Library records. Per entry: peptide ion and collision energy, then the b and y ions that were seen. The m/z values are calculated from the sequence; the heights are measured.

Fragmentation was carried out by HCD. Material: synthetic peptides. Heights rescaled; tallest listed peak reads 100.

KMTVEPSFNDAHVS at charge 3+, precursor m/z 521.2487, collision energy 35
106.050 / 16 "y1";
205.118 / 8 "y2";
207.111 / 3 "y4++";
260.143 / 10 "b2";
342.177 / 38 "y3";
343.681 / 2 "b6++";
361.190 / 12 "b3";
413.214 / 24 "y4";
460.259 / 43 "b4";
487.222 / 16 "y9++";
528.241 / 26 "y5";
589.301 / 100 "b5";
642.284 / 50 "y6";
773.386 / 34 "b7";
789.353 / 24 "y7";
876.385 / 17 "y8";
920.455 / 5 "b8";
973.437 / 7 "y9"

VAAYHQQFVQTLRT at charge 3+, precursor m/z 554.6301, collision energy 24
120.066 / 2 "y1";
171.113 / 32 "b2";
242.150 / 3 "b3";
276.167 / 4 "y2";
309.682 / 5 "y5++";
359.216 / 4 "y6++";
389.251 / 7 "y3";
399.698 / 8 "b7++";
432.751 / 1 "y7++";
473.233 / 22 "b8++";
490.298 / 25 "y4";
522.767 / 6 "b9++";
542.272 / 1 "b5";
586.796 / 3 "b10++";
618.357 / 61 "y5";
629.339 / 13 "y10++";
637.320 / 1 "b11++";
670.331 / 2 "b6";
710.870 / 11 "y11++";
717.425 / 16 "y6";
746.389 / 100 "y12++";
781.907 / 77 "y13++";
798.389 / 11 "b7";
864.494 / 6 "y7";
945.458 / 17 "b8";
992.552 / 3 "y8";
1044.526 / 5 "b9";
1120.611 / 3 "y9"

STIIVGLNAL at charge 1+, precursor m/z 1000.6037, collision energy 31
189.087 / 5 "b2";
302.171 / 100 "b3";
317.182 / 12 "y3";
415.255 / 94 "b4";
430.266 / 9 "y4";
487.287 / 5 "y5";
514.324 / 21 "b5";
571.345 / 37 "b6";
586.356 / 17 "y6";
684.429 / 9 "b7";
869.509 / 21 "b9"

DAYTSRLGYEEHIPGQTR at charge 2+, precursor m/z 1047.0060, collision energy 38
175.119 / 34 "y1";
187.071 / 5 "b2";
276.167 / 7 "y2";
350.135 / 12 "b3";
404.225 / 2 "y3";
451.182 / 8 "b4";
461.247 / 6 "y4";
558.299 / 100 "y5";
671.383 / 15 "y6";
694.315 / 11 "b6";
700.352 / 2 "y12++";
711.818 / 7 "b12++";
778.402 / 3 "y13++";
807.400 / 2 "b7";
808.442 / 24 "y7";
821.918 / 3 "y14++";
864.421 / 2 "b8";
937.485 / 13 "y8";
953.974 / 2 "y16++";
989.492 / 29 "y17++";
1027.484 / 3 "b9";
1066.528 / 5 "y9";
1156.527 / 9 "b10";
1229.591 / 3 "y10";
1285.570 / 14 "b11";
1286.612 / 19 "y11";
1399.696 / 6 "y12";
1422.628 / 5 "b12";
1535.713 / 2 "b13"

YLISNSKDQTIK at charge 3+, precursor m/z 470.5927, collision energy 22
277.155 / 13 "b2";
467.254 / 2 "y8++";
510.770 / 14 "y9++";
567.312 / 100 "y10++";
623.854 / 22 "y11++"

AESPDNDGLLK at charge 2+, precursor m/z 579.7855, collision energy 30
147.113 / 12 "y1";
201.087 / 71 "b2";
260.197 / 8 "y2";
288.119 / 18 "b3";
430.302 / 13 "y4";
436.230 / 100 "y8++";
479.746 / 51 "y9++";
545.329 / 5 "y5";
659.372 / 18 "y6";
774.399 / 28 "y7";
871.452 / 76 "y8";
958.484 / 61 "y9"

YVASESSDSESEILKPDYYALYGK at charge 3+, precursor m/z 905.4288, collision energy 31
147.113 / 10 "y1";
204.134 / 33 "y2";
263.139 / 100 "b2";
334.176 / 21 "b3";
367.198 / 52 "y3";
421.208 / 4 "b4";
480.282 / 21 "y4";
551.319 / 16 "y5";
609.314 / 4 "y10++";
714.382 / 8 "y6";
830.435 / 7 "y14++";
877.445 / 12 "y7";
894.956 / 2 "y15++";
938.472 / 9 "y16++";
992.472 / 4 "y8";
995.986 / 5 "y17++";
1039.502 / 10 "y18++";
1083.018 / 13 "y19++";
1089.525 / 74 "y9";
1147.539 / 7 "y20++";
1191.055 / 14 "y21++";
1217.620 / 28 "y10";
1226.574 / 23 "y22++";
1330.704 / 16 "y11";
1443.788 / 8 "y12";
1572.831 / 3 "y13";
1659.863 / 5 "y14"

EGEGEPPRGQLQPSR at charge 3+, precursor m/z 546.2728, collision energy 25
187.071 / 11 "b2";
316.114 / 3 "b3";
359.204 / 4 "y3";
502.178 / 2 "b5";
519.794 / 4 "y9++";
568.320 / 100 "y10++";
632.841 / 4 "y11++";
661.352 / 15 "y12++";
725.873 / 4 "y13++";
754.384 / 3 "y14++"

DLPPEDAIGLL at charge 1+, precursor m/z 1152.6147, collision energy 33
229.118 / 7 "b2";
245.186 / 1 "y2";
302.207 / 3 "y3";
326.171 / 5 "b3";
552.266 / 2 "b5";
738.330 / 44 "b7";
827.451 / 6 "y8";
851.415 / 10 "b8";
908.436 / 22 "b9";
924.504 / 100 "y9";
1021.520 / 7 "b10"

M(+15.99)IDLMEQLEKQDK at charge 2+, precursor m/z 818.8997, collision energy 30
147.113 / 32 "y1";
261.127 / 46 "b2";
262.140 / 59 "y2";
376.154 / 96 "b3";
390.198 / 15 "y3";
489.238 / 37 "b4";
518.293 / 42 "y4";
620.278 / 10 "b5";
647.336 / 31 "y5";
688.840 / 34 "y11++";
749.321 / 10 "b6";
760.420 / 11 "y6";
888.479 / 32 "y7";
1017.521 / 68 "y8";
1148.562 / 73 "y9";
1261.646 / 25 "y10";
1376.673 / 100 "y11"